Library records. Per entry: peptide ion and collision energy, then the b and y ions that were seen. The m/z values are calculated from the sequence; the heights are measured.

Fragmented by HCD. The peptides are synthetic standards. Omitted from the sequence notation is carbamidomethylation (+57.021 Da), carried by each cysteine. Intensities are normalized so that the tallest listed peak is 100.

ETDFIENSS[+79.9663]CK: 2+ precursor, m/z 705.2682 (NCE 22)
#1 147.113:4 <y1>
#2 231.098:15 <b2>
#3 307.143:8 <y2>
#4 346.124:15 <b3>
#5 474.142:8 <y3>
#6 493.193:22 <b4>
#7 532.710:5 <y8(2+)>
#8 561.174:12 <y4>
#9 590.223:4 <y9(2+)>
#10 606.277:19 <b5>
#11 640.747:7 <y10(2+)>
#12 675.217:38 <y5>
#13 735.320:7 <b6>
#14 804.259:100 <y6>
#15 849.362:3 <b7>
#16 917.343:67 <y7>
#17 936.395:4 <b8>
#18 1064.412:22 <y8>
#19 1179.439:26 <y9>

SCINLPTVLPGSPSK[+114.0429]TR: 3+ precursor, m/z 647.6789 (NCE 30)
#1 175.119:2 <y1>
#2 248.070:17 <b2>
#3 276.167:2 <y2>
#4 351.698:7 <y5(2+)>
#5 361.154:3 <b3>
#6 395.214:2 <y6(2+)>
#7 472.251:41 <y8(2+)>
#8 475.197:7 <b4>
#9 518.305:1 <y3>
#10 528.793:5 <y9(2+)>
#11 588.281:17 <b5>
#12 605.337:2 <y4>
#13 677.378:9 <y12(2+)>
#14 702.389:20 <y5>
#15 733.920:1 <y13(2+)>
#16 786.381:5 <b7>
#17 789.421:6 <y6>
#18 846.443:16 <y7>
#19 885.450:9 <b8>
#20 943.496:100 <y8>
#21 998.534:3 <b9>
#22 1056.580:9 <y9>
#23 1155.648:1 <y10>
#24 1353.749:2 <y12>

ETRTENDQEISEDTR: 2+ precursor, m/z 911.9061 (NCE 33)
#1 175.119:6 <y1>
#2 276.167:100 <y2>
#3 391.194:6 <y3>
#4 607.268:6 <y5>
#5 617.289:3 <b5>
#6 720.352:6 <y6>
#7 846.359:28 <b7>
#8 847.385:44 <y14(2+)>
#9 977.453:19 <y8>
#10 1103.460:6 <b9>
#11 1206.523:3 <y10>
#12 1547.646:22 <b13>

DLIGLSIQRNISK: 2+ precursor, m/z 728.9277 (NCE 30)
#1 147.113:15 <y1>
#2 229.118:68 <b2>
#3 234.145:41 <y2>
#4 342.202:16 <b3>
#5 347.229:4 <y3>
#6 399.224:42 <b4>
#7 461.272:6 <y4>
#8 473.277:8 <y8(2+)>
#9 498.795:2 <b9(2+)>
#10 512.308:13 <b5>
#11 529.819:7 <y9(2+)>
#12 555.817:5 <b10(2+)>
#13 558.330:45 <y10(2+)>
#14 599.340:11 <b6>
#15 612.359:3 <b11(2+)>
#16 614.872:59 <y11(2+)>
#17 617.373:13 <y5>
#18 671.414:28 <y12(2+)>
#19 745.432:20 <y6>
#20 858.516:18 <y7>
#21 945.548:71 <y8>
#22 996.584:5 <b9>
#23 1058.632:15 <y9>
#24 1110.627:12 <b10>
#25 1115.653:100 <y10>
#26 1223.711:26 <b11>
#27 1228.737:13 <y11>
#28 1310.743:12 <b12>

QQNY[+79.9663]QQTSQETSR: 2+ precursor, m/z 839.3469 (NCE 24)
#1 175.119:11 <y1>
#2 257.124:28 <b2>
#3 262.151:29 <y2>
#4 363.199:45 <y3>
#5 371.167:5 <b3>
#6 492.241:45 <y4>
#7 614.197:18 <b4>
#8 620.300:35 <y5>
#9 654.267:3 <y10(2+)>
#10 707.332:100 <y6>
#11 711.288:32 <y11(2+)>
#12 742.256:15 <b5>
#13 775.318:6 <y12(2+)>
#14 808.380:99 <y7>
#15 870.314:8 <b6>
#16 936.438:59 <y8>
#17 971.362:8 <b7>
#18 1064.497:57 <y9>
#19 1307.526:16 <y10>
#20 1421.569:31 <y11>

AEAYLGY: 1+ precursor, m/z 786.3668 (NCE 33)
#1 182.081:16 <y1>
#2 201.087:28 <b2>
#3 239.103:13 <y2>
#4 272.124:100 <b3>
#5 352.187:9 <y3>
#6 435.187:24 <b4>
#7 515.250:2 <y4>
#8 548.271:3 <b5>
#9 605.293:2 <b6>

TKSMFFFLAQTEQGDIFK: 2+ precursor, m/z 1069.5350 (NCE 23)
#1 230.150:19 <b2>
#2 294.181:48 <y2>
#3 317.182:17 <b3>
#4 407.265:25 <y3>
#5 448.222:13 <b4>
#6 579.314:24 <y5>
#7 595.291:43 <b5>
#8 707.372:24 <y6>
#9 742.359:65 <b6>
#10 889.428:60 <b7>
#11 937.463:75 <y8>
#12 996.482:19 <b17(2+)>
#13 1002.512:95 <b8>
#14 1065.521:97 <y9>
#15 1073.549:71 <b9>
#16 1136.558:100 <y10>
#17 1201.607:40 <b10>
#18 1249.642:62 <y11>
#19 1396.711:49 <y12>
#20 1543.779:40 <y13>

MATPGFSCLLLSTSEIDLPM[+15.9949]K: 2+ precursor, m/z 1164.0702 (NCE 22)
#1 304.133:2 <b3>
#2 391.201:31 <y3>
#3 504.285:8 <y4>
#4 605.275:5 <b6>
#5 619.312:7 <y5>
#6 692.307:2 <b7>
#7 732.396:2 <y6>
#8 852.338:1 <b8>
#9 861.439:2 <y7>
#10 948.471:6 <y8>
#11 965.422:5 <b9>
#12 1012.508:100 <y18(2+)>
#13 1049.518:7 <y9>
#14 1063.031:23 <y19(2+)>
#15 1078.506:8 <b10>
#16 1136.550:23 <y10>
#17 1191.590:11 <b11>
#18 1249.634:14 <y11>
#19 1278.622:2 <b12>
#20 1362.719:7 <y12>
#21 1475.803:2 <y13>
#22 1635.833:4 <y14>
#23 1708.828:2 <b16>
#24 1722.865:6 <y15>
#25 1823.855:2 <b17>
#26 1936.939:5 <b18>